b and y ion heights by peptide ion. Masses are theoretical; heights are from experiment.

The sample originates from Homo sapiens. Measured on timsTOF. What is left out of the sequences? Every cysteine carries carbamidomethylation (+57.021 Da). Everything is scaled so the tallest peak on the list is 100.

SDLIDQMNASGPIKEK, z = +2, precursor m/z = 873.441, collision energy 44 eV
	316.150=87% = b3
	404.250=62% = y3
	429.234=51% = b4
	544.261=58% = b5
	614.387=66% = y5
	671.409=61% = y6
	672.320=100% = b6
	758.441=8% = y7
	803.360=52% = b7
	829.478=68% = y8
	943.521=33% = y9
	1074.561=53% = y10
	1317.647=82% = y12
	1430.731=40% = y13

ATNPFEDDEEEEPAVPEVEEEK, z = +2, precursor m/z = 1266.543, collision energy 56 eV
	384.188=95% = b4
	531.256=67% = b5
	534.241=100% = y4
	633.309=50% = y5
	762.352=55% = y6
	859.404=71% = y7
	1019.395=74% = b9
	1148.438=57% = b10
	1277.480=42% = b11
	1384.648=76% = y12
	1513.690=33% = y13

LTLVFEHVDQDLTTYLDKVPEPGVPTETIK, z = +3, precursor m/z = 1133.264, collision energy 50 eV
	328.223=65% = b3
	584.316=47% = y11²⁺
	633.851=100% = y12²⁺
	649.325=43% = b11²⁺
	688.388=66% = y6
	697.898=43% = y13²⁺
	756.391=49% = b13²⁺
	939.530=19% = b8
	941.530=50% = y9
	1054.557=44% = b9
	1066.549=16% = b18²⁺
	1108.589=24% = y20²⁺
	1116.083=38% = b19²⁺
	1167.626=49% = y11
	1230.131=35% = y22²⁺

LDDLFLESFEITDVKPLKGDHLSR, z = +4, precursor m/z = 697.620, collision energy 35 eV
	344.145=12% = b3
	511.791=65% = y9²⁺
	512.294=88% = y4
	575.838=57% = y10²⁺
	604.298=38% = b5
	625.372=39% = y11²⁺
	717.382=27% = b6
	733.410=48% = y13²⁺
	789.952=47% = y14²⁺
	854.473=100% = y15²⁺
	928.007=38% = y16²⁺
	971.523=38% = y17²⁺
	1022.574=51% = y9
	1036.045=32% = y18²⁺
	1092.587=21% = y19²⁺
	1166.121=38% = y20²⁺